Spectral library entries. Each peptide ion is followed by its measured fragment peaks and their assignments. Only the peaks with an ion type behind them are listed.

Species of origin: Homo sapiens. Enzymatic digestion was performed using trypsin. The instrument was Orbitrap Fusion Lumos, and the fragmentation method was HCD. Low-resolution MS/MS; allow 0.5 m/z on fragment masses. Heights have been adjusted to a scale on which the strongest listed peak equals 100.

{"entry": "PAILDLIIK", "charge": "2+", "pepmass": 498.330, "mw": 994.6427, "peak_list": [[129.09,16,"y1-H2O"],[141.09,61,"a2"],[147.12,32,"y1"],[169.06,100,"b2"],[260.12,38,"y2"],[282.09,45,"b3"],[373.28,13,"y3"],[486.33,18,"y4"],[510.27,20,"b5"],[601.39,25,"y5"],[623.24,18,"b6"],[714.41,48,"y6"],[715.33,24,"y6 isotope"],[736.35,13,"b7"],[827.45,71,"y7"],[828.45,39,"y7 isotope"],[898.52,70,"y8"],[899.52,41,"y8 isotope"]]}
Confidence: 99%